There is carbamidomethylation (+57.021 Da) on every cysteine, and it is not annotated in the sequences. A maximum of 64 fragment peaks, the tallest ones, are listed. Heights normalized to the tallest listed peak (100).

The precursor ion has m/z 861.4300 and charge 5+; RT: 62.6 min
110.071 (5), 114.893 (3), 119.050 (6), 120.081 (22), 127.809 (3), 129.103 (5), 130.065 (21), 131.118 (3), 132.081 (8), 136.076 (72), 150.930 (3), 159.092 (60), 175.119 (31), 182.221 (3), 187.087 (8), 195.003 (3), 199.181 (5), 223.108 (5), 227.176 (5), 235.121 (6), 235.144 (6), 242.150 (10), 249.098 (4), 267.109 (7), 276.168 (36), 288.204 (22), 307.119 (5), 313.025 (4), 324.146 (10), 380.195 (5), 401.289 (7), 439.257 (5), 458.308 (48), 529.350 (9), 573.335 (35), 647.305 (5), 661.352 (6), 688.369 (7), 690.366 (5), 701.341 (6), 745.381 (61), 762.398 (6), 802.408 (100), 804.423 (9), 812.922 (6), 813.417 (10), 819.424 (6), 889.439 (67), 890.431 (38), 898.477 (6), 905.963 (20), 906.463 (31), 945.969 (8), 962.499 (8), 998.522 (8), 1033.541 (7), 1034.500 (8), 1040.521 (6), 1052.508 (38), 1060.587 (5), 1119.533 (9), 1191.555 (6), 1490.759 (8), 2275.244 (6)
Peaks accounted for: 802.41 y(8) | 136.08 Imm-Y | 889.44 y(9) | 745.38 y(7) | 159.09 Imm-W | 458.31 y(4) | 1052.51 y(10) | 573.34 y(5) | 175.12 y(1) | 906.46 b(15)^2+i | 120.08 Imm-F | 288.20 y(2) | 905.96 b(15)^2 | 242.15 b(2) | 813.42 b(14)^2+i | 324.15 internal-WH | 1119.53 y(19)^2 | 1034.50 y(10)-18 | 1490.76 y(14) | 962.50 b(16)^2 | 688.37 y(6) | 1033.54 b(18)^2 | 401.29 y(3) | 812.92 b(14)^2 | 235.12 internal-HP | 110.07 Imm-H | 439.26 internal-PEIV | 199.18 internal-LL-28 | 227.18 internal-LL
ID: LQKVASWQAHQFEAWIAAFNYWHPEIVYSGGDDGLLR
Posterior probability: 90%
Not ruled out: none found
Modifications: none | Chemical formula: C202H284N52O54 | Monoisotopic mass: 4302.1075 Da | Precursor mass error: +1.4 ppm | Explained intensity: 72% | Bond coverage: 16 of 36 | Protein's organism: Homo sapiens | Observed mass: 4302.114 Da

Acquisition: The sample originates from Homo sapiens. Enzyme: trypsin. Fragmentation mode: HCD.